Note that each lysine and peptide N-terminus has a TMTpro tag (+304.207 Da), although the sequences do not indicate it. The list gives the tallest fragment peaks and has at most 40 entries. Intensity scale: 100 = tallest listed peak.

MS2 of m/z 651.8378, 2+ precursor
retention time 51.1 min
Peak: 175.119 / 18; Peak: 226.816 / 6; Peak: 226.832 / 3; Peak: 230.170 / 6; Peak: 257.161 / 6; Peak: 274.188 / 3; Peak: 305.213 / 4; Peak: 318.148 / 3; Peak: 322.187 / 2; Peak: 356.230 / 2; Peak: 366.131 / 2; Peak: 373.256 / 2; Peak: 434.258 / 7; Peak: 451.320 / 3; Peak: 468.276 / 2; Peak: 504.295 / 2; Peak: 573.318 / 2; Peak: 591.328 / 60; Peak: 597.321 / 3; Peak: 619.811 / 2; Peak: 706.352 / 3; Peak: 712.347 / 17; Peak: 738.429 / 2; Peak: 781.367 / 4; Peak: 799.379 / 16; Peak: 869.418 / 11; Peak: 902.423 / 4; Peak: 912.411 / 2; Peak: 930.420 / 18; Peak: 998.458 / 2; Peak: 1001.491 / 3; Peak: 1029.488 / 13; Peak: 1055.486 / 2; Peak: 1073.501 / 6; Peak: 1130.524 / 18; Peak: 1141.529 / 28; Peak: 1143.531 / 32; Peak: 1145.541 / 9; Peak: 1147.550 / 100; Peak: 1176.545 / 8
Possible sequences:
* EYDSMVVR (confidence 99%)
Mods: only the fixed ones
Theoretical neutral mass: 1301.6610 Da
Mass error: +0.0 ppm
Neutral mass: 1301.661 Da
Annotation:
mz,ion
175.119,y1
257.161,y2-17
274.188,y2
305.213,whole tag
318.148,SMV internal
356.230,y3-17
366.131,YDS internal
373.256,y3
434.258,b1
504.295,y4
573.318,y5-18
591.328,y5
597.321,b2
706.352,y6
712.347,b3
781.367,b4-18
799.379,b4
869.418,y7
902.423,a5
912.411,b5-18
930.420,b5
1001.491,a6
1029.488,b6

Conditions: Cleaved with trypsin. The instrument in this experiment was Orbitrap Fusion Lumos.